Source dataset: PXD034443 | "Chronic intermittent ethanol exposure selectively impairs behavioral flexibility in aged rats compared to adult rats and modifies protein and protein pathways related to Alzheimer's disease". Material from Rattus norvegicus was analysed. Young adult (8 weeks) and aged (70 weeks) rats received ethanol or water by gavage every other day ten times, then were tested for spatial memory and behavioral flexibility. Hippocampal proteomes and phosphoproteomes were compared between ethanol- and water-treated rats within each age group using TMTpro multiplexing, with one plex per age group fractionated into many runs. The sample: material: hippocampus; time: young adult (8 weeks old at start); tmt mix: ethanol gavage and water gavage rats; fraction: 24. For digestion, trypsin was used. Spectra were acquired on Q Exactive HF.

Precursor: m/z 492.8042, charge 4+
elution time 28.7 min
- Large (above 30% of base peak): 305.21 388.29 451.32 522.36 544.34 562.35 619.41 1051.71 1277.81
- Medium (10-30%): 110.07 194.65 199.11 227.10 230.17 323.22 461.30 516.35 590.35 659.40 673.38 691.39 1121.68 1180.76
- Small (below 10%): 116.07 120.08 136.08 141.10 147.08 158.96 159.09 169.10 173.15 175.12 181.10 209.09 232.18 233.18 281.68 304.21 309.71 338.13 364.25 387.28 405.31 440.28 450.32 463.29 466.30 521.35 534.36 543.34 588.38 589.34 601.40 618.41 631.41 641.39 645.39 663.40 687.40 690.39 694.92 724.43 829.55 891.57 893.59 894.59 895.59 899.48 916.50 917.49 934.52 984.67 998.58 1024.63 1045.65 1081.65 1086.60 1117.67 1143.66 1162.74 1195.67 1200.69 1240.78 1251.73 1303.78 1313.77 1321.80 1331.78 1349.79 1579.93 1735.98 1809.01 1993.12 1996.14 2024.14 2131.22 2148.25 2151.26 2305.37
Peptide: EK[TMTpro]EPEK[TMTpro]PAK[TMTpro] (0.99)
Modified residues: a TMTpro tag on K2, a TMTpro tag on K6 and a TMTpro tag on K9
Chemical formula: C70[13C]21H153N15[15N]6O25
Matched intensity: 63%
Bonds covered: 7 of 8
Source protein: Small ArfGAP 1 (Smap1, A0ABK0L9X6)
Taxon: Rattus norvegicus
Neutral mass: 1967.188 Da
Order not fixed by the main ion series: E1-K2
Explained peaks: 141.10 [internal PA-28], 169.10 [internal PA], 199.11 [internal EP-28], 209.09 [internal EP-18], 227.10 [internal EP], 281.68 [b2^2+], 305.21 [tag ion], 451.32 [y1], 522.36 [y2], 534.36 [a2], 544.34 [b2-18], 562.35 [b2], 601.40 [y3-18], 619.41 [y3], 641.39 [internal K[TMTpro]EP-18], 659.40 [internal K[TMTpro]EP], 663.40 [a3], 673.38 [b3-18], 691.39 [b3], 694.92 [y7-18^2+], 899.48 [b5-18], 917.49 [b5], 1051.71 [y4], 1162.74 [y5-18], 1180.76 [y5], 1277.81 [y6], 1321.80 [a6], 1331.78 [b6-18], 1349.79 [b6]